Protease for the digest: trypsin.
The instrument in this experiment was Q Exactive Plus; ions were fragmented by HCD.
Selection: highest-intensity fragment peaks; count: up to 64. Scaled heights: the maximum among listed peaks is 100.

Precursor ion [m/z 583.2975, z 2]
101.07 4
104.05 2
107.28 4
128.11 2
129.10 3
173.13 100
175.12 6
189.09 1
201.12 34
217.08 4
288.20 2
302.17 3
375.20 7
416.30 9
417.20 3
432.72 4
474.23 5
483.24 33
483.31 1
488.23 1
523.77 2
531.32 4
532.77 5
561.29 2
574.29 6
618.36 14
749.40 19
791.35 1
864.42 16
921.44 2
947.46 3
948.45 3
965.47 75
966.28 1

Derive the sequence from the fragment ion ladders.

Taking the precursor at m/z 583.2975 with its charge of 2+, we get a neutral mass of 1164.580 Da.

For the y series, read from the C-terminus and start from water plus a proton (19.018):
y1 175.12: +156.10 = R
y2 288.20: +113.08 = L/I
y3 416.30: +128.10 = K
y4 531.32: +115.02 = D
y5 618.36: +87.04 = S
y6 749.40: +131.04 = M
y7 864.42: +115.02 = D
y8 965.47: +101.05 = T
The whole peptide (MH+) lies 200.12 above the last y ion, matching possibly L/I + S, or T + V

b series from the N-terminal end, starting value H+ (1.007):
b2 201.12: +200.11 = possibly L/I + S, or T + V
b3 302.17: +101.05 = T
b4 417.20: +115.03 = D

That gives [200.11 Da]TDMSDKLR; these steps do not settle the rest. L is written for L/I.

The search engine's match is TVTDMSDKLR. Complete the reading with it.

TV accounts for the 200.11 gap (calc. 200.116).
Calculated mass 1164.581 Da; observed 1164.580 Da.

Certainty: near certain
Fragment annotation: y1 +R at 175.12, y2 +L at 288.20, y3 +K at 416.30, y4 +D at 531.32, y5 +S at 618.36, y6 +M at 749.40, y6^2 at 375.20, y7 +D at 864.42, y7^2 at 432.72, y8 +T at 965.47, y8^2 at 483.24, y9^2 +V at 532.77, b2 +TV at 201.12, b3 +T at 302.17, b4 +D at 417.20, y8-H2O at 947.46, y8-NH3 at 948.45, y8-H2O^2 at 474.23, y9-H2O^2 at 523.77, a2 at 173.13, precursor-H2O^2 at 574.29, int(TD-CO) at 189.09, int(TD) at 217.08, immonium M at 104.05